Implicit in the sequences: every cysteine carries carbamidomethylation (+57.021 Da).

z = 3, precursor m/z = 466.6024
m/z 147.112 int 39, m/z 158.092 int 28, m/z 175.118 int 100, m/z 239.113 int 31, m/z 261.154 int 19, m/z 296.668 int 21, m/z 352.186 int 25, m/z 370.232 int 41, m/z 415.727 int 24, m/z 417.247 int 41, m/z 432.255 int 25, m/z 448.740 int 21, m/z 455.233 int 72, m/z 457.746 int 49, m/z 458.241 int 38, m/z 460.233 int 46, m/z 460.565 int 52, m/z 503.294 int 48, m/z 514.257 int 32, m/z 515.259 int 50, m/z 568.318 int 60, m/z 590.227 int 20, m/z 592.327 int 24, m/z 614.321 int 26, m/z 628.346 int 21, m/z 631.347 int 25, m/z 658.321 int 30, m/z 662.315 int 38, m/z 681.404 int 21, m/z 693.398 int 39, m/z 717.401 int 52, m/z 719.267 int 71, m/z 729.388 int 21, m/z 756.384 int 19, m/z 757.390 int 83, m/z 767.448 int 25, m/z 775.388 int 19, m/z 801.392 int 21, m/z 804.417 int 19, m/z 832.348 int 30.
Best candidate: GKRPSAGLQAAVSR
Est. probability: 0.90
Other candidates: none
Backbone bonds with an ion: 4 of 13
Residues the ladder does not order: G1-L8, A11-S13
Peak annotations:
* 158.092 = y1-NH3
* 175.118 = y1
* 432.255 = y4
* 503.294 = y5
* 614.321 = y6-NH3
* 631.347 = y6
* 767.448 = b8
Probable second peptide in the scan: KGDECELLGHNK (3+, m/z 467.22): y1 147.112, y2 261.154, y4 455.233, y5 568.318, y6 681.404, b6 719.267, b7 832.348

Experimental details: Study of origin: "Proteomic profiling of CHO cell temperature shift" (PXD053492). Organism of origin: Cricetulus griseus. The sample: strain: CHO-K1 (monoclonal antibody producing); material: cells; medium: SFM-II; treatment: temperature shift to 31 °C. The peptides come from proteins digested with trypsin. Run on Orbitrap Eclipse, fragmented with HCD.